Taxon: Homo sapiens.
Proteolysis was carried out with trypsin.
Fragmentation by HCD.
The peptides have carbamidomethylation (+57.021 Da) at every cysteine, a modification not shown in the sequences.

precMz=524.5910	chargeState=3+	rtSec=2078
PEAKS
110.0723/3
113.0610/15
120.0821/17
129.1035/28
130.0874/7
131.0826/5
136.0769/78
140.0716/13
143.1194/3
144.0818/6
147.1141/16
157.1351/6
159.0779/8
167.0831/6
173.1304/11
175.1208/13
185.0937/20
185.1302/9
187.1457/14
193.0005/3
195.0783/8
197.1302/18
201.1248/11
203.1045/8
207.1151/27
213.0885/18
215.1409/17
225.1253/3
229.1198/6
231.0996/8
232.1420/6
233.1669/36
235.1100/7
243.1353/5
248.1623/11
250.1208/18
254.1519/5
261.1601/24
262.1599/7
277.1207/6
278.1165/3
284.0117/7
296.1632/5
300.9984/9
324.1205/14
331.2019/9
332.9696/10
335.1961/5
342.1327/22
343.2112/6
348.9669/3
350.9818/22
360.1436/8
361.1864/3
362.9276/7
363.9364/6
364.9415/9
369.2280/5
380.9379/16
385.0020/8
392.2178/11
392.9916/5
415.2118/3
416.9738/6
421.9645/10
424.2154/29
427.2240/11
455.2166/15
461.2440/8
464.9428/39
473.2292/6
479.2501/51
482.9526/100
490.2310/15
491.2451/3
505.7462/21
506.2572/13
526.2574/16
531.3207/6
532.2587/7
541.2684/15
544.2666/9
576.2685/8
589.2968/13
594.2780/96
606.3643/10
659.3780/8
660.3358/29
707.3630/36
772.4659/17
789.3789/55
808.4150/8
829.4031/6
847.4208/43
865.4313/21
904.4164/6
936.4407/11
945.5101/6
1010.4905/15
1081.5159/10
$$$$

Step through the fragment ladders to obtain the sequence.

Precursor: m/z 524.5910; charge: 3+; neutral mass: 1570.751 Da.

y ladder, starting at 19.018 for water plus a proton, read from the C-terminus:
y1 147.1141: +128.0963 = K
y2 248.1623: +101.0482 = T
y3 335.1961: +87.0338 = S
y4 392.2178: +57.0217 = G
y5 479.2501: +87.0323 = S
y6 594.2780: +115.0279 = D
y7 707.3630: +113.0850 = L/I
y8 808.4150: +101.0520 = T
y9 865.4313: +57.0163 = G
From the end of the y ladder to the whole peptide (MH+): 706.33 = a gap, not read here

b ions read from the N-terminal end; the starting point is a proton (1.007):
b2 231.0996: +230.0923 = possibly E + T, or M + V
b3 360.1436: +129.0440 = E
b4 473.2292: +113.0856 = L/I
b5 544.2666: +71.0374 = A

Joining the ladders at b 544.2666 and y 865.4313: 163.07 = Y

That gives <230.0923>ELAYGTLDSGSTK; these steps do not settle the rest. Each L may be isoleucine.

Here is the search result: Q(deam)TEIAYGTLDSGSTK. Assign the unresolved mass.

The gap of 230.0923 is Q(deam)T, calculated 230.090.
Total: 1570.736 Da calculated, 1570.751 Da from the precursor.

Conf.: secure
Peak annotations:
594.2780: y6
136.0769: imm Y
479.2501: y5
847.4208: y9-H2O
707.3630: y7
424.2154: y9-H2O++
129.1035: y1-H2O
342.1327: b3-H2O
505.7462: y10-H2O++
865.4313: y9
213.0885: b2-H2O
147.1141: y1
526.2574: b5-H2O
1010.4905: y10-H2O
455.2166: b4-H2O
541.2684: y11-H2O++
392.2178: y4
248.1623: y2
1081.5159: y11-H2O
544.2666: b5
461.2440: y5-H2O
231.0996: b2
576.2685: y6-H2O
360.1436: b3
808.4150: y8
203.1045: a2
130.0874: y1-NH3
473.2292: b4
335.1961: y3